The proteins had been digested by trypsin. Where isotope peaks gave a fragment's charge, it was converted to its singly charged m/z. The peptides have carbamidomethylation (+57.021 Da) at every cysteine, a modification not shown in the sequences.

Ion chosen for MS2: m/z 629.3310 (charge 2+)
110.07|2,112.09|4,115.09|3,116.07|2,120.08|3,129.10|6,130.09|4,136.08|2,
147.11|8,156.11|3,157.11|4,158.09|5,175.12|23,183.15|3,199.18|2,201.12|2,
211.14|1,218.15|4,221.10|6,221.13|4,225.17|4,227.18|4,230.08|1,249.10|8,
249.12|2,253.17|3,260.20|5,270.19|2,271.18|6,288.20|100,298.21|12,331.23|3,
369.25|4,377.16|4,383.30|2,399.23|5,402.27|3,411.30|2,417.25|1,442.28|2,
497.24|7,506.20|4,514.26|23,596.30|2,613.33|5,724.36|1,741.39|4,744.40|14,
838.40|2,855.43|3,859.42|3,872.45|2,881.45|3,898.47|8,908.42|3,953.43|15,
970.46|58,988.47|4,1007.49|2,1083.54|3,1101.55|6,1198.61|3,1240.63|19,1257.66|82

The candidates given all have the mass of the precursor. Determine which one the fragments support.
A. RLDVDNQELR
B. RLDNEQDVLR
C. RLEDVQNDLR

Candidate C, RLEDVQNDLR. Number of matched b and y ions: 8 for A, 7 for B and 14 for C.

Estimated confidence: almost certain
Fragment ions: 175.12 [y1]; 288.20 [y2]; 744.40 [y6]; 859.42 [y7]; 988.47 [y8]; 1101.55 [y9]; 270.19 [b2]; 399.23 [b3]; 514.26 [b4]; 613.33 [b5]; 741.39 [b6]; 855.43 [b7]; 970.46 [b8]; 1083.54 [b9]; 157.11 [y1-H2O]; 158.09 [y1-NH3]; 271.18 [y2-NH3]; 253.17 [b2-NH3]; 497.24 [b4-NH3]; 596.30 [b5-NH3]; 724.36 [b6-NH3]; 838.40 [b7-NH3]; 953.43 [b8-NH3]; 1257.66 [precursor]; 230.08 [ND internal]; 112.09 [R-NH3 immonium]